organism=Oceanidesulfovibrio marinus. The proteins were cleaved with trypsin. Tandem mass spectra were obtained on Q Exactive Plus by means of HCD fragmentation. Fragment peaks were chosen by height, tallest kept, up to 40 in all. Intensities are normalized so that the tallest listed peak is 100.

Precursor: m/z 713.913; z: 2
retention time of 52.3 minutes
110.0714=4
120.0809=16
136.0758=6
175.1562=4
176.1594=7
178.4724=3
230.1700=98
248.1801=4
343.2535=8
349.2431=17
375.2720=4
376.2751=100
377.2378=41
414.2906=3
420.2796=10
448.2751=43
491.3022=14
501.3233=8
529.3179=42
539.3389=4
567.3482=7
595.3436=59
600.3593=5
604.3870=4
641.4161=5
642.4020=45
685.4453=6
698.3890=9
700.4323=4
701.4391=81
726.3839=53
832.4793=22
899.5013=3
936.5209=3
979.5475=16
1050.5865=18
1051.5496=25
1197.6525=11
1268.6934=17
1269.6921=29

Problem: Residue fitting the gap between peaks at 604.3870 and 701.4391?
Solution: That is a gap of 97.0521, so it matches proline (P) (residue mass 97.0528).

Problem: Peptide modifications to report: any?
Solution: Yes, the following: a TMT 6/10/11-plex tag on the N-terminus and a TMT 6/10/11-plex tag on K8.

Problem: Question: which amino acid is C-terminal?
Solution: Residue: lysine (K).

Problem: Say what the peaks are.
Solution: 376.2751 [y1 +K[+229.1629]] | 491.3022 [y2 +D] | 604.3870 [y3 +L] | 701.4391 [y4 +P] | 832.4793 [y5 +M] | 979.5475 [y6 +F] | 1050.5865 [y7 +A] | 377.2378 [b1 +[+229.1629]-F] | 448.2751 [b2 +A] | 595.3436 [b3 +F] | 726.3839 [b4 +M] | 936.5209 [b6 +PL] | 1051.5496 [b7 +D] | 349.2431 [a1] | 420.2796 [a2] | 567.3482 [a3] | 698.3890 [a4] | 120.0809 [imm. F] | 230.1700 [cleaved tag]

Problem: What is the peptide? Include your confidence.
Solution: [+229.1629]-FAFMPLDK[+229.1629]
Assignment confidence: 0.99
Not ruled out: none close

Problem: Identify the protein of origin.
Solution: Alpha-D-glucose phosphate-specific phosphoglucomutase (E8L03_07770, A0ABX6NGV3), residues 267 to 274 (shared; other genes: 1).

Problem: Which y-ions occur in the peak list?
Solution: y1, y2, y3, y4, y5, y6 and y7.